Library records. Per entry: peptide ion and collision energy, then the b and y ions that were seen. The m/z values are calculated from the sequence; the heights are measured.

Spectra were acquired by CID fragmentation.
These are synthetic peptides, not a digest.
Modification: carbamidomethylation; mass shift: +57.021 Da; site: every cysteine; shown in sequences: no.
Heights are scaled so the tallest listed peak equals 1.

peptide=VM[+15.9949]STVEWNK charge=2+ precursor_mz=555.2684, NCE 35
• 247.111  0.17 = b2+
• 261.156  0.08 = y2+
• 334.143  0.06 = b3+
• 388.701  0.01 = y6++
• 432.217  0.02 = y7++
• 435.191  0.06 = b4+
• 447.235  0.13 = y3+
• 505.734  0.25 = y8++
• 534.259  0.11 = b5+
• 576.278  0.19 = y4+
• 663.302  0.05 = b6+
• 675.346  0.14 = y5+
• 776.394  0.13 = y6+
• 849.381  0.10 = b7+
• 863.426  1.00 = y7+
• 963.424  0.10 = b8+
• 1010.461  0.03 = y8+

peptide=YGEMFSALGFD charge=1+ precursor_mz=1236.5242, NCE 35
• 350.135  0.01 = b3+
• 451.219  0.02 = y4+
• 481.175  0.04 = b4+
• 522.256  0.03 = y5+
• 609.288  0.08 = y6+
• 628.244  0.08 = b5+
• 715.276  0.06 = b6+
• 756.356  0.09 = y7+
• 786.313  0.22 = b7+
• 887.397  0.05 = y8+
• 899.397  0.65 = b8+
• 956.418  0.36 = b9+
• 1016.439  0.02 = y9+
• 1103.487  1.00 = b10+

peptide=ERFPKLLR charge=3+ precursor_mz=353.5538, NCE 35
• 175.119  0.14 = y1+
• 201.147  0.14 = y3++
• 286.151  0.10 = b2+
• 288.203  0.52 = y2+
• 313.721  0.10 = y5++
• 386.229  0.14 = b6++
• 387.255  0.10 = y6++
• 401.287  1.00 = y3+
• 433.219  0.29 = b3+
• 442.771  0.05 = b7++
• 529.382  0.14 = y4+
• 530.272  0.05 = b4+
• 658.367  0.14 = b5+

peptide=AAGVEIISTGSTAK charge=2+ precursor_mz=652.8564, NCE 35
• 200.103  0.04 = b3+
• 218.150  0.04 = y2+
• 299.171  0.16 = b4+
• 319.198  0.08 = y3+
• 382.711  0.02 = y8++
• 406.230  0.24 = y4+
• 428.214  0.15 = b5+
• 439.253  0.03 = y9++
• 463.251  0.15 = y5+
• 503.774  0.03 = y10++
• 541.298  0.50 = b6+
• 553.309  0.08 = y11++
• 564.299  0.53 = y6+
• 581.819  0.13 = y12++
• 617.338  0.19 = y13++
• 741.414  0.29 = b8+
• 764.415  0.50 = y8+
• 842.462  0.07 = b9+
• 877.499  0.25 = y9+
• 899.483  0.06 = b10+
• 986.515  0.35 = b11+
• 1006.542  0.56 = y10+
• 1087.563  1.00 = b12+
• 1105.610  0.02 = y11+
• 1158.600  0.01 = b13+
• 1162.631  0.06 = y12+

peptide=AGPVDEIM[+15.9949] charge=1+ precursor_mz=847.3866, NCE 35
• 279.137  0.06 = y2+
• 325.187  0.06 = b4+
• 408.180  0.07 = y3+
• 440.214  0.20 = b5+
• 523.207  0.21 = y4+
• 569.257  0.26 = b6+
• 622.275  0.01 = y5+
• 682.341  1.00 = b7+
• 719.328  0.60 = y6+
• 776.349  0.04 = y7+

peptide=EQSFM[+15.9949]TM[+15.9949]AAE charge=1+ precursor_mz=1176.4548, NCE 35
• 437.170  0.03 = y4+
• 538.218  0.18 = y5+
• 639.244  0.10 = b5+
• 685.253  0.24 = y6+
• 740.292  0.08 = b6+
• 832.322  0.11 = y7+
• 887.327  0.14 = b7+
• 919.354  0.32 = y8+
• 958.365  0.38 = b8+
• 1029.402  1.00 = b9+